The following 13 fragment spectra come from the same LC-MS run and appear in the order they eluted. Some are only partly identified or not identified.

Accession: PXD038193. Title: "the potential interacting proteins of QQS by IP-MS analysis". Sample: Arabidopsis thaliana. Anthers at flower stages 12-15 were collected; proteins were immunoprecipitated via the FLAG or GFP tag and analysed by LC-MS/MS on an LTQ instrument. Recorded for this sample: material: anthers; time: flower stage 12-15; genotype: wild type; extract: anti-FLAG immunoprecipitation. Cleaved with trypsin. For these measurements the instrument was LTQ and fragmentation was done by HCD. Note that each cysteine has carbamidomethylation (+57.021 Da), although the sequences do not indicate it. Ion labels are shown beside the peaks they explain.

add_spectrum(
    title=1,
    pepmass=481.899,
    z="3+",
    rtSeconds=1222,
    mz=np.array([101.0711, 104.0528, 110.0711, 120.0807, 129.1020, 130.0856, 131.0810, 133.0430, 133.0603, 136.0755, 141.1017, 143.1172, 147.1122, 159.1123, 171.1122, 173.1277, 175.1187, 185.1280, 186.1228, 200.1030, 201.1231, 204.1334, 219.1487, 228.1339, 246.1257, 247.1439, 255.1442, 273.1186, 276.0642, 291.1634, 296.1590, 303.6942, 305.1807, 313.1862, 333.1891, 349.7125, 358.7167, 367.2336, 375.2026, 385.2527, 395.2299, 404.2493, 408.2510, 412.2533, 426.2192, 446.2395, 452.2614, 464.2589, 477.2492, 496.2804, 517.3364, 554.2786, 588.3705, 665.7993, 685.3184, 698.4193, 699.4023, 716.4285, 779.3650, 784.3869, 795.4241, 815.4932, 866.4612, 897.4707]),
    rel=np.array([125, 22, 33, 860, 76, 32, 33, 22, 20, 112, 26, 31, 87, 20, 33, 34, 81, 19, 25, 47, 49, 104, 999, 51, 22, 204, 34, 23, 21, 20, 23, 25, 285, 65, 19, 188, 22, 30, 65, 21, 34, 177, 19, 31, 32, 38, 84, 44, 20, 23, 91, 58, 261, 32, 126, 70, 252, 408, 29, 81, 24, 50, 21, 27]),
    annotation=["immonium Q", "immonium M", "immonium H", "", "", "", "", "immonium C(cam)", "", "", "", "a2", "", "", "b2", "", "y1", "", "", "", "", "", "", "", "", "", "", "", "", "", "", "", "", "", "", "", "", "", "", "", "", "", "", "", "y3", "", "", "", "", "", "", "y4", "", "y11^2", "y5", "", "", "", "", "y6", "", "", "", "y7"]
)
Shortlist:
- LGTDCLVMQNHR - 0.90

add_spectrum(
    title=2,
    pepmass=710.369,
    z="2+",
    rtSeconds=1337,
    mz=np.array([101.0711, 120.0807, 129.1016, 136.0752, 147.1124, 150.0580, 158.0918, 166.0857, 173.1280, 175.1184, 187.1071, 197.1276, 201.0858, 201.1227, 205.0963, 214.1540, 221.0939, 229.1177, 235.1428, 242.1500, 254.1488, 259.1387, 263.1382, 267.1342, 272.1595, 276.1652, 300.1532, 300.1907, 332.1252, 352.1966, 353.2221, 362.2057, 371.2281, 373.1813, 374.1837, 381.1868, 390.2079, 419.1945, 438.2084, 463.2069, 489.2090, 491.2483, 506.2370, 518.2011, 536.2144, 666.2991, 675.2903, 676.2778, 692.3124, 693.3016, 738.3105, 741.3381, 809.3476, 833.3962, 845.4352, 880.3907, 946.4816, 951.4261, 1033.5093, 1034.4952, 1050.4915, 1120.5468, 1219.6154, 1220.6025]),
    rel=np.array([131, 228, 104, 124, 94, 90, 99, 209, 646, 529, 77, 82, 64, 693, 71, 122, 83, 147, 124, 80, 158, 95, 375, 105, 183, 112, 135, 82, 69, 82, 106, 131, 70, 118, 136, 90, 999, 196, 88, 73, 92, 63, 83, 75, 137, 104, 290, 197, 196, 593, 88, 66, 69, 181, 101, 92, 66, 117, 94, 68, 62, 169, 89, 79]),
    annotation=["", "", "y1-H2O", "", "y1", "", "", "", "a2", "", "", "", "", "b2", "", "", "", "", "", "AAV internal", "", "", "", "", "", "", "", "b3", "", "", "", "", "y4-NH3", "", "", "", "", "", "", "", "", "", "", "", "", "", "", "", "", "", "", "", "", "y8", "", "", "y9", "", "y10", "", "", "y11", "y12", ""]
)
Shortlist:
- TVVSSLSDNEAAVK - 0.90

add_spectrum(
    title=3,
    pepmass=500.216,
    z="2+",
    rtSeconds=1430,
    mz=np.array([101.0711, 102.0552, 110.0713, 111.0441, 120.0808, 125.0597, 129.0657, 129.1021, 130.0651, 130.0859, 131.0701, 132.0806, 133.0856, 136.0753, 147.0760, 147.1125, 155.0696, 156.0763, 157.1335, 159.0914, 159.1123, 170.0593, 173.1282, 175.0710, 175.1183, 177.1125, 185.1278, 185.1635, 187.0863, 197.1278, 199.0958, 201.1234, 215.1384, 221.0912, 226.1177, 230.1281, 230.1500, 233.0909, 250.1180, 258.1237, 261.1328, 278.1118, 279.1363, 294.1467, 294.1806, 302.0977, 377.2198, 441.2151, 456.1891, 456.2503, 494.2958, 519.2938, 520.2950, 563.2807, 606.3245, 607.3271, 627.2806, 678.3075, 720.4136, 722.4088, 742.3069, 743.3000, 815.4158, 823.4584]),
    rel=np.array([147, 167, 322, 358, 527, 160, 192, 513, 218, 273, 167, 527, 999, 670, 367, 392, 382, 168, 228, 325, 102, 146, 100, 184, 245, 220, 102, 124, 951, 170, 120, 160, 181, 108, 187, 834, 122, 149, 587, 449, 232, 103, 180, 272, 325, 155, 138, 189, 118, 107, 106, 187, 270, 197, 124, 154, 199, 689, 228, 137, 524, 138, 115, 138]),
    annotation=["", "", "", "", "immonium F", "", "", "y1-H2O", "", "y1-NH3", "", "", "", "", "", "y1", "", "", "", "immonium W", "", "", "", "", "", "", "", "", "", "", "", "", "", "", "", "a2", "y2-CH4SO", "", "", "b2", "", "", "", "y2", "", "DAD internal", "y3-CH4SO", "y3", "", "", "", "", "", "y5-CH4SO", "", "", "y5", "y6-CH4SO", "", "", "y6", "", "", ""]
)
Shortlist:
- AWDADFM[+15.9949]K - 0.99

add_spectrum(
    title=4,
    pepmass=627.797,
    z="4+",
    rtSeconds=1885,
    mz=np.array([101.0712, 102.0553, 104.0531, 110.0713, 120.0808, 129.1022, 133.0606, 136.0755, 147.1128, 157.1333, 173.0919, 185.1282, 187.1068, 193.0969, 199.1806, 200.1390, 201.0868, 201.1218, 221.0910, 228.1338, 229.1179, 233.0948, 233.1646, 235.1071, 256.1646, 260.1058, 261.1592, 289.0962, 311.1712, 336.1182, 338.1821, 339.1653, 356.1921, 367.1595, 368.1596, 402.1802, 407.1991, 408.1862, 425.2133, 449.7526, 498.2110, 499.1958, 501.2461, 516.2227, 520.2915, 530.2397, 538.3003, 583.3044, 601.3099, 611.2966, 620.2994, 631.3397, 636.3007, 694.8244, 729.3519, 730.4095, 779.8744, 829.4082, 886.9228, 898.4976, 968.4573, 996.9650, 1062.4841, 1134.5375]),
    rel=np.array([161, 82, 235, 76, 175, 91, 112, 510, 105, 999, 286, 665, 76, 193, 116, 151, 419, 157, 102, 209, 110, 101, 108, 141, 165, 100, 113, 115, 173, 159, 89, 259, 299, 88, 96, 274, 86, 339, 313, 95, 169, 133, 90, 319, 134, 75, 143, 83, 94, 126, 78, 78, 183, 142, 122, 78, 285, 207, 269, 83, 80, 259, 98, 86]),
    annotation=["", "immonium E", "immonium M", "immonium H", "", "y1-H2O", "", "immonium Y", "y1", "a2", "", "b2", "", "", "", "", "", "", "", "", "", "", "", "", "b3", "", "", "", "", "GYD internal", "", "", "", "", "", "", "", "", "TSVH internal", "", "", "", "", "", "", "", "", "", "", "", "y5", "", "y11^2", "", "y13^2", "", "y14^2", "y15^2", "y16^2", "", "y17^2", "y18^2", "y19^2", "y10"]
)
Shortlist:
- ALAEMGYDVTSVHGNLTESDRDK - 0.99

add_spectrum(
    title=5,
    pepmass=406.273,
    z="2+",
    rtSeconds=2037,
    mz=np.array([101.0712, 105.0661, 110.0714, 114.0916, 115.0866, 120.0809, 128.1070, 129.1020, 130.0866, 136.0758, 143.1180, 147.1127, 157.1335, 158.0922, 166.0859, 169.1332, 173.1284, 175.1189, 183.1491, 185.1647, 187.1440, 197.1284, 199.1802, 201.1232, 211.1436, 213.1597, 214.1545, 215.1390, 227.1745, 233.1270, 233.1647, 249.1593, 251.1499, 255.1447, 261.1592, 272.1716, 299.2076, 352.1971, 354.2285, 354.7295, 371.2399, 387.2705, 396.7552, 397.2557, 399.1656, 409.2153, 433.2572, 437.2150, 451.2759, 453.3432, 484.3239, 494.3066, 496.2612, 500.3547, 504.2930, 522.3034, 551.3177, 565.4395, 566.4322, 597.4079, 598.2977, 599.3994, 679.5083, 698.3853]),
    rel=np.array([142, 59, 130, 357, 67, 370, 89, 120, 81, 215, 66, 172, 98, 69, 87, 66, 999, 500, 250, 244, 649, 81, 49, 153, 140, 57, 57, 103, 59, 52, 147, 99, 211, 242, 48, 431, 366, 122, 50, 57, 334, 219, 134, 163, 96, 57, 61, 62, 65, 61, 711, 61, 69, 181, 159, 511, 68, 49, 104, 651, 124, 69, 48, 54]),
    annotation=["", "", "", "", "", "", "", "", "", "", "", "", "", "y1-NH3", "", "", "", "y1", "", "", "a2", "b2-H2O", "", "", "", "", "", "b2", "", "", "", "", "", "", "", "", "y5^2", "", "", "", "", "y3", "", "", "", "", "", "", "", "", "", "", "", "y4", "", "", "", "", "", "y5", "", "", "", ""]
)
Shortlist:
- TIPLVLR - 0.70
- TLPLVIR - 0.05
- TLPLVLR - 0.05
I/L variants: identical fragment masses.
Probable second peptide in the scan: LHTVAPLLVPR, 3+, precursor 405.92. Ions: 251.15 -> b2, 272.17 -> y2, 352.20 -> b3, 371.24 -> y3, 484.32 -> y4, 522.30 -> b5

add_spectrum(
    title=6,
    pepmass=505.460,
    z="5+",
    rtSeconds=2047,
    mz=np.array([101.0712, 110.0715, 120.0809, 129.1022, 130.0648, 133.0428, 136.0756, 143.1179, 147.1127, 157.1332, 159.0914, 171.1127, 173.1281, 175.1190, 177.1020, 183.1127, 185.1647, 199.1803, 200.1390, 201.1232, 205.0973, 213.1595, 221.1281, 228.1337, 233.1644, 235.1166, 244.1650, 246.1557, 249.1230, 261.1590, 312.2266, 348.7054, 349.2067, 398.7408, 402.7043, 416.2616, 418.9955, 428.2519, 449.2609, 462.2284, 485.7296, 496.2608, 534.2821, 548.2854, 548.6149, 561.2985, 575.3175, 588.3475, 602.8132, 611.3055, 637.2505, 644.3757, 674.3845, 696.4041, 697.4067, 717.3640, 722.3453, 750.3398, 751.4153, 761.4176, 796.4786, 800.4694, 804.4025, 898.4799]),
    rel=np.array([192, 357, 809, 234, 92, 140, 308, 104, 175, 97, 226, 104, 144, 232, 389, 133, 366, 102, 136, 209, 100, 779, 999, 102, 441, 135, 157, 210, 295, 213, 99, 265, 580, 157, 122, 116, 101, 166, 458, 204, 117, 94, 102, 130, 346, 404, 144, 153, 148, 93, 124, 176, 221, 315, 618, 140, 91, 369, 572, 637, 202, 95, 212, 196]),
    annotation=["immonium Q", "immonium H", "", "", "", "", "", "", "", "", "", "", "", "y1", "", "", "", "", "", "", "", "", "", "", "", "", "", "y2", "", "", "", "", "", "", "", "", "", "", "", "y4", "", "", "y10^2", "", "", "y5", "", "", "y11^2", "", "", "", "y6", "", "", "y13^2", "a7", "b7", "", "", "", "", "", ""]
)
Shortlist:
- IPHSEDAIQVTQHAANHLVSEAR - 0.90

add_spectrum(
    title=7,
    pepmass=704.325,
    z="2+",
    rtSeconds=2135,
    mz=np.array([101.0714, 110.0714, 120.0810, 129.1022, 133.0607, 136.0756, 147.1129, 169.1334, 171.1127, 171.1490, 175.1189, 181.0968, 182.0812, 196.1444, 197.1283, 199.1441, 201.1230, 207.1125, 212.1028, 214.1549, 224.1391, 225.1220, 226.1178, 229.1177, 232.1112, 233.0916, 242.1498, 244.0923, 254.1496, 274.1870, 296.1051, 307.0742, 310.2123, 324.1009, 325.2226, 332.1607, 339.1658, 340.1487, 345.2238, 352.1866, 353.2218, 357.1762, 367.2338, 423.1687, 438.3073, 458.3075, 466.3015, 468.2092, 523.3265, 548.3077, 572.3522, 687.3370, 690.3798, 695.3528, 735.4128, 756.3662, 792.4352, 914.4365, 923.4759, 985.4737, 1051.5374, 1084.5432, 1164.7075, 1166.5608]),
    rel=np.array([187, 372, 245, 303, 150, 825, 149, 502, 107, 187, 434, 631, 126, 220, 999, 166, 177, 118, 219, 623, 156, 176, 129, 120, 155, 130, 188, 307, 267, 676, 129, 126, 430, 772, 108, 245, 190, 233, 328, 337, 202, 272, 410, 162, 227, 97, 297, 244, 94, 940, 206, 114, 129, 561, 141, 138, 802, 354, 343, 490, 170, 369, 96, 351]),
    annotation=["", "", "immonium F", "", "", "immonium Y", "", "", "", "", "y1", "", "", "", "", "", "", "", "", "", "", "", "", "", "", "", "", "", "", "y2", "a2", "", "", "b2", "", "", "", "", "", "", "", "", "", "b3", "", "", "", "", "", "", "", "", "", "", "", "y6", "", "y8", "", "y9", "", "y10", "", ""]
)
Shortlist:
- YCVAGTGYFDVR - 0.99
Probable second peptide in the scan: QLDQMGYNIGIR, 2+, precursor 704.36. Ions: 242.15 -> b2, 345.22 -> y3, 357.18 -> b3, 458.31 -> y4, 572.35 -> y5, 735.41 -> y6, 792.44 -> y7, 923.48 -> y8, 1051.54 -> y9, 1166.56 -> y10

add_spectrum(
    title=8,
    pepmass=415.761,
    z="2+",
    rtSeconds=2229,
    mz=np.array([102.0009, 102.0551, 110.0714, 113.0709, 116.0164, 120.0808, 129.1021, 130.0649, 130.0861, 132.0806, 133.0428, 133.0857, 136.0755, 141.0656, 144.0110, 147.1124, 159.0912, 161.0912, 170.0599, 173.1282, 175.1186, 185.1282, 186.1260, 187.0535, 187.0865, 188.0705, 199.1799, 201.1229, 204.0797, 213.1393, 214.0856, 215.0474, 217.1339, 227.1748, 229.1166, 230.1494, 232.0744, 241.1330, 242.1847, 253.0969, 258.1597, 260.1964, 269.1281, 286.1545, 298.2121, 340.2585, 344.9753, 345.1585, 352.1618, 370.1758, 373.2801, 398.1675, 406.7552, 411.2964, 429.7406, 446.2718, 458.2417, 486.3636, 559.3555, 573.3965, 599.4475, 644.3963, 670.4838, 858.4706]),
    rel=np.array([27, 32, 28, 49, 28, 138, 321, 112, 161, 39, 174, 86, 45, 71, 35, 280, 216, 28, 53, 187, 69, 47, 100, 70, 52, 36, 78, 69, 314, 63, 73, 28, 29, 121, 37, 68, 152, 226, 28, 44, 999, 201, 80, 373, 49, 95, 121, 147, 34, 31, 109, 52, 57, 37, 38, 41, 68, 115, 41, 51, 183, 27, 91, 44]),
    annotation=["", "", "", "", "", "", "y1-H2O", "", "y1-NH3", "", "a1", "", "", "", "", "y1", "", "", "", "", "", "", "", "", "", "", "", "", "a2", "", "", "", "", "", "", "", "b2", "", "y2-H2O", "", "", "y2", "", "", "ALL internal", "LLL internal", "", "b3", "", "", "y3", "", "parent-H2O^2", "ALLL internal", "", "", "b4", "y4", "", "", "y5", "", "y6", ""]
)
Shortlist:
- CALLLLK - 0.99

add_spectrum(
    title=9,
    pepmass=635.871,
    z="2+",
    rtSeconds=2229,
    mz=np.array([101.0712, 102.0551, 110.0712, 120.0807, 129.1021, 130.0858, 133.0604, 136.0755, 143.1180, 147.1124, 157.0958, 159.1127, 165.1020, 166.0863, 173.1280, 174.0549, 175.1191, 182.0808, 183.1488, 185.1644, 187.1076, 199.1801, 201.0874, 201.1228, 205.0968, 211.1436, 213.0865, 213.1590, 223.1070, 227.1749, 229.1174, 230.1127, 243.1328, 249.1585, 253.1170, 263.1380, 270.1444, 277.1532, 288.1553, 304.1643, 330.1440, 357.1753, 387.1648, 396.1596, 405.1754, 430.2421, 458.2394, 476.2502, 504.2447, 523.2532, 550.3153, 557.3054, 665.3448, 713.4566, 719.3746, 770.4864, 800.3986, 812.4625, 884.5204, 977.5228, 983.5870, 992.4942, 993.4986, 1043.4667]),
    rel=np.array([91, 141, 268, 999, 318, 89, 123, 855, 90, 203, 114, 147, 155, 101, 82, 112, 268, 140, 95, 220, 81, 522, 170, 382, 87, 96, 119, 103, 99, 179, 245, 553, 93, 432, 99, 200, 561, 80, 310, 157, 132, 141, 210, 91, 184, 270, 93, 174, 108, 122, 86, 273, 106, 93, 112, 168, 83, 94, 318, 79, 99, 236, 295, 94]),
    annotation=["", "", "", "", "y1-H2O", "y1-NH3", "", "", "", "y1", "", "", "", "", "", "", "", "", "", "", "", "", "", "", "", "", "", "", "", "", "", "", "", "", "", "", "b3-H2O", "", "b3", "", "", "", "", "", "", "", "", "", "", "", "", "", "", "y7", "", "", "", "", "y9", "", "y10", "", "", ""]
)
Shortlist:
- SSLVNGPTAALLK - 0.90

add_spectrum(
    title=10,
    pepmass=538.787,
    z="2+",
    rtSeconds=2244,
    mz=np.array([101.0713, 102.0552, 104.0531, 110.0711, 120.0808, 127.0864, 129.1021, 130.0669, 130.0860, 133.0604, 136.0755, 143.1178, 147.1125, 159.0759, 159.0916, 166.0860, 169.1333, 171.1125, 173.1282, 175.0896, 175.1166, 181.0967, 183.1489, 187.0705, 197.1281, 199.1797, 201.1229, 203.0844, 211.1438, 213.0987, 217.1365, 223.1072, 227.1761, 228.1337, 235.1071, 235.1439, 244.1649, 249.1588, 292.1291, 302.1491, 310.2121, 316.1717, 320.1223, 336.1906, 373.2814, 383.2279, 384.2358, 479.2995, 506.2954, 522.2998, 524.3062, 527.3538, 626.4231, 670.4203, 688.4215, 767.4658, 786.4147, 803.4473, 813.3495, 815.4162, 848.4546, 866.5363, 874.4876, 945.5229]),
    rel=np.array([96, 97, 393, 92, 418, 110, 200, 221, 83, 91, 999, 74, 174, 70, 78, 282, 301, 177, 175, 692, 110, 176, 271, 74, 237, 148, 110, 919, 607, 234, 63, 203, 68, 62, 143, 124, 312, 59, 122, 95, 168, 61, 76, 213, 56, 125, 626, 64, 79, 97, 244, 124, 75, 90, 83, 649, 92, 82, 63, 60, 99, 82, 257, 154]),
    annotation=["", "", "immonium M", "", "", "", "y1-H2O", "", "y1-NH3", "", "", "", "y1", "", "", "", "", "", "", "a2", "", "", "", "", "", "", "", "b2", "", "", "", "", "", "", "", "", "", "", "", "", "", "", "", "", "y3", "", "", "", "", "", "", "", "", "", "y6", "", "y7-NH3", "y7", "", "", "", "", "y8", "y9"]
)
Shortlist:
- MAADSLDLLK - 0.99

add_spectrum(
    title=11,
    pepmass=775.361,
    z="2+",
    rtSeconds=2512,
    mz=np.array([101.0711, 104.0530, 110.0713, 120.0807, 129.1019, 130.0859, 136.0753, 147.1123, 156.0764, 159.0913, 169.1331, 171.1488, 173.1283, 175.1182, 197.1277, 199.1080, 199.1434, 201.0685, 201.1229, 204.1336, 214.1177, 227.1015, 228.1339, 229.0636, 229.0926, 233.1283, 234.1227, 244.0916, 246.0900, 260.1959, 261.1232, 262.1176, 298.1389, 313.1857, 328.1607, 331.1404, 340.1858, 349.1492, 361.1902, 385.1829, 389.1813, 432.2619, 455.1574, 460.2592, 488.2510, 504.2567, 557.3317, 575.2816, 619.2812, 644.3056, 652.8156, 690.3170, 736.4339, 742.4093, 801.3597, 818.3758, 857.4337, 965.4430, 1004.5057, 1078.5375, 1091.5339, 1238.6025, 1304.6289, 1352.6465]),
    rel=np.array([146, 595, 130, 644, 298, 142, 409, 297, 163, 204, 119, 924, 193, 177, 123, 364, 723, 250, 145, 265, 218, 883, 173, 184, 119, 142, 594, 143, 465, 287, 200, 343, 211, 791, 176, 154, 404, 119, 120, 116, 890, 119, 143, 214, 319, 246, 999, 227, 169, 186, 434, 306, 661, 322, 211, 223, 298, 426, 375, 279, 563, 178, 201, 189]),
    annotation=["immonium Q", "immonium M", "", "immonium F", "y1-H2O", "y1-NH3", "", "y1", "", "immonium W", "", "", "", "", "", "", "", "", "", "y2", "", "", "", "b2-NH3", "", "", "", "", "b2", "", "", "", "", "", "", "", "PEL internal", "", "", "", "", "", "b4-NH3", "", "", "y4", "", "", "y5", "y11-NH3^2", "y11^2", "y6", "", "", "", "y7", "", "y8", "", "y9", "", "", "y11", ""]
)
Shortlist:
- MNPELFQADNWGK - 0.99
Probable second peptide in the scan: VVNFSFDGQPAELK, 2+, precursor 775.90. Ions: 199.14 -> b2, 260.20 -> y2, 313.19 -> b3, 557.33 -> y5, 742.41 -> y7, 857.43 -> y8, 1004.51 -> y9, 1091.53 -> y10, 1238.60 -> y11, 1352.65 -> y12

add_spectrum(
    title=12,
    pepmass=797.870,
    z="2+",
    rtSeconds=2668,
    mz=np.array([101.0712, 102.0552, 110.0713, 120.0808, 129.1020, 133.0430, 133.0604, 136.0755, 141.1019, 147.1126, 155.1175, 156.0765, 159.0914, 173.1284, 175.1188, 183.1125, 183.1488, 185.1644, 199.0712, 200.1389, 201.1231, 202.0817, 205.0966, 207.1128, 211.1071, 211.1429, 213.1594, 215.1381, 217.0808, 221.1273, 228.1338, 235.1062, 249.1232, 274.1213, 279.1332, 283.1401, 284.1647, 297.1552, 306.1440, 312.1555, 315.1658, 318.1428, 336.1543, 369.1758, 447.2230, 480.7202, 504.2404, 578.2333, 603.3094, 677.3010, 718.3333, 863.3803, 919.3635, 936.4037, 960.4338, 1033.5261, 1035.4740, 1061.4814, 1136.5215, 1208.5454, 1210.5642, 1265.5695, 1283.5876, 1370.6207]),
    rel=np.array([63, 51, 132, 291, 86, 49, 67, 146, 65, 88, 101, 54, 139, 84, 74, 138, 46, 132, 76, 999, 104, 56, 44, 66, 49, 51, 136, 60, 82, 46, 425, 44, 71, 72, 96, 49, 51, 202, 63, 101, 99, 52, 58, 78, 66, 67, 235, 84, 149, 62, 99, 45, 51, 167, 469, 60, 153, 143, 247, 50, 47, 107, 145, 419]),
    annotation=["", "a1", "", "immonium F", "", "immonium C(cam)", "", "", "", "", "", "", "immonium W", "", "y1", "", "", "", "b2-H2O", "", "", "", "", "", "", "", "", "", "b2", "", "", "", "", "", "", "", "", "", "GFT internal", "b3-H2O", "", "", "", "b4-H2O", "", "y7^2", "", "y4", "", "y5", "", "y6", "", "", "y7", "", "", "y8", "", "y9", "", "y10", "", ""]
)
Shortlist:
- ESIGFTPWVECNR - 0.99

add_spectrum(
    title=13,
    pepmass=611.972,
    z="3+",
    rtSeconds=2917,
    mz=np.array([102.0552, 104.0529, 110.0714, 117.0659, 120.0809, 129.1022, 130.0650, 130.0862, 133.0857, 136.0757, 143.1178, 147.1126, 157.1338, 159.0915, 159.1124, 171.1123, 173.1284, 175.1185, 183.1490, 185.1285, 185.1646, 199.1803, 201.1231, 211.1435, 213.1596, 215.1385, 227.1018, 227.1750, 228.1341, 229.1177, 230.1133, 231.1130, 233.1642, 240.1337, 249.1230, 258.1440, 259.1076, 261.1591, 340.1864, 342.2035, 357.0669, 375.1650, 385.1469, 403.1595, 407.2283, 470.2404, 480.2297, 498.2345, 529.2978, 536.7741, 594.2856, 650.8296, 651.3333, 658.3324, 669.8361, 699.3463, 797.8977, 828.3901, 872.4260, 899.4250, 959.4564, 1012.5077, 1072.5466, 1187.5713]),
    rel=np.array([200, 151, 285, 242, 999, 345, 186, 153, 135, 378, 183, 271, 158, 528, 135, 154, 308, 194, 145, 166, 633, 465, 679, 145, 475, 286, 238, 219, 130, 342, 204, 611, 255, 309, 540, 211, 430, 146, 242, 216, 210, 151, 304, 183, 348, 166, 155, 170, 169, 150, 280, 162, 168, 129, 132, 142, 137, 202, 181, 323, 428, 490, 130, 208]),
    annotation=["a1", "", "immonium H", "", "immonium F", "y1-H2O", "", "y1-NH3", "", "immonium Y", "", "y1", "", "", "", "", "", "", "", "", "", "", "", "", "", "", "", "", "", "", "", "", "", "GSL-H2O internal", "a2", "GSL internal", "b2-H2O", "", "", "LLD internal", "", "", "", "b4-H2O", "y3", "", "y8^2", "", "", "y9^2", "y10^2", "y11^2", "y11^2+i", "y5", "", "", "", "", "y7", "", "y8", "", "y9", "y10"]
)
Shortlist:
- EFGSLLDLSDVNHPYK - 0.99